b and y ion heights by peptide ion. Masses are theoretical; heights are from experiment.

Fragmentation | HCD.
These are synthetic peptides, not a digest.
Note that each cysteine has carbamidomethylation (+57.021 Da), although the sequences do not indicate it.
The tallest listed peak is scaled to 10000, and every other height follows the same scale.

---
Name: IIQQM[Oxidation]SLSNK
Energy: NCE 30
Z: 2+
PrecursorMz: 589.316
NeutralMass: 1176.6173
productMz: [147.113,227.175,261.156,348.188,355.234,476.232,532.774,548.304,717.360,823.398,951.456]
abundance: [9766,5059,2025,2455,2722,6221,4302,1970,6118,5352,10000]
label: ["y1","b2","y2","y3","b3","y8^2","y9^2","y5","b6","y7","y8"]

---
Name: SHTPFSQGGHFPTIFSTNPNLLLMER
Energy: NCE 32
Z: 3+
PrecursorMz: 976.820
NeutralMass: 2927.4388
productMz: [175.119,212.103,225.098,326.146,518.733,548.286,661.370,747.860,842.379,985.550,1036.459,1099.593,1136.581,1183.528,1200.641,1287.673,1302.157,1434.741,1547.825,1745.925]
abundance: [1569,518,10000,5840,1591,748,783,621,515,5732,690,1627,529,649,1382,2717,1859,2598,498,3059]
label: ["y1","b4^2","b2","b3","b10^2","y4","y5","b14^2","b8","y8","b10","y9","y20^2","b11","y10","y11","y23^2","y12","y13","y15"]

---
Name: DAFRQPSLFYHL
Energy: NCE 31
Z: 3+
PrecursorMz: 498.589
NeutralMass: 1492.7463
productMz: [187.071,269.161,432.224,490.241,579.293,580.814,618.299,654.348,692.377,779.409,802.384,876.461]
abundance: [2544,10000,3218,2520,4023,1311,5161,3711,1749,1309,1311,1891]
label: ["b2","y2","y3","b4","y4","y9^2","b5","y10^2","y5","y6","b7","y7"]

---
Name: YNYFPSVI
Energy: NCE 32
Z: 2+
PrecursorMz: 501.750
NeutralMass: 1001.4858
productMz: [132.102,231.170,278.114,441.177,588.245,772.330,871.398]
abundance: [10000,1135,740,8066,1442,1951,1411]
label: ["y1","y2","b2","b3","b4","b6","b7"]

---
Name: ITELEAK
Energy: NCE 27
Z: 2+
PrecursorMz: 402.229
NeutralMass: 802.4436
productMz: [147.113,215.139,218.150,344.182,345.687,347.193,457.266,460.277,589.319,690.367]
abundance: [367,1479,1750,421,211,620,21,1433,4905,10000]
label: ["y1","b2","y2","b3","y6^2","y3","b4","y4","y5","y6"]

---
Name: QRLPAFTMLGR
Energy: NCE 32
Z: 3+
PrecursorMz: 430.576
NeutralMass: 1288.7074
productMz: [175.119,199.629,232.140,238.636,248.156,283.674,285.167,289.160,345.224,398.251,476.265,495.304,566.341,577.313,581.332,713.409,724.381,795.418,814.457,945.497]
abundance: [5020,523,2288,188,739,475,1449,1243,7109,4812,7466,332,10000,8101,202,3015,1626,1479,1007,186]
label: ["y1","b3^2","y2","y4^2","b4^2","b5^2","b2","y5^2","y3","b3","y4","b4","b5","y5","y10^2","b6","y6","y7","b7","b8"]

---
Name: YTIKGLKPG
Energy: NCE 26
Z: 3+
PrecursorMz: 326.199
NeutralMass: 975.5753
productMz: [173.092,207.639,236.150,265.118,300.197,301.187,356.739,407.263,414.271,471.293,599.388,712.472]
abundance: [7554,134,207,768,6978,2725,2791,7314,433,5996,10000,333]
label: ["y2","y4^2","y5^2","b2","y6^2","y3","y7^2","y8^2","y4","y5","y6","y7"]

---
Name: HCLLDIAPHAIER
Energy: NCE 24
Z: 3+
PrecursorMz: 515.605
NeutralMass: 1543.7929
productMz: [175.119,298.097,304.162,313.174,320.150,361.701,376.692,397.219,411.181,412.210,417.246,453.761,488.283,511.275,524.265,529.266,564.785,567.817,621.327,624.359,625.342,639.292,685.848,704.374,722.394,752.376,793.432,823.413,906.516,920.466,1021.543,1134.627]
abundance: [493,1763,204,839,210,10000,536,1041,450,452,598,6421,1921,637,397,910,575,883,94,2196,1207,6255,575,2986,5513,2417,1036,2832,262,161,381,222]
label: ["y1","b2","y2","y5^2","b5^2","y6^2","b6^2","y7^2","b3","b7^2","y3","y8^2","y4","y9^2","b4","b9^2","b10^2","y10^2","b11^2","y11^2","y5","b5","b12^2","y12^2","y6","b6","y7","b7","y8","b8","y9","y10"]

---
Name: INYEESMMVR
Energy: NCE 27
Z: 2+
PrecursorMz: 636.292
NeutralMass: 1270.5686
productMz: [175.119,228.134,274.187,391.198,405.228,520.240,522.728,536.268,623.300,752.343,881.386,1044.449]
abundance: [1138,5415,665,900,776,339,416,748,3767,5884,5908,10000]
label: ["y1","b2","y2","b3","y3","b4","y8^2","y4","y5","y6","y7","y8"]

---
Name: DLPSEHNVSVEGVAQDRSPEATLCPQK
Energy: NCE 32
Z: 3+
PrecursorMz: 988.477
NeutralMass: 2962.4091
productMz: [147.113,229.118,275.171,372.224,532.255,643.830,645.339,679.305,746.387,765.372,793.348,800.891,850.425,878.936,892.416,943.457,946.466,992.991,1036.507,1043.519,1074.004,1078.516,1086.042,1109.522,1130.551,1143.063,1160.046,1211.593,1216.588,1286.652,1296.603,1319.630,1363.649,1368.156,1885.907]
abundance: [1390,839,728,10000,2930,728,501,1011,765,660,1780,578,718,1290,1356,784,447,619,4456,781,516,367,1294,442,828,3464,1085,1677,766,552,779,650,394,898,455]
label: ["y1","b2","y2","y3","y4","y11^2","y5","b6","y6","y13^2","b7","y14^2","y15^2","y16^2","b8","y17^2","y8","y18^2","y19^2","y9","b20^2","b10","y20^2","b21^2","y10","y21^2","b22^2","y22^2","b23^2","y11","b24^2","y24^2","b13","y25^2","y17"]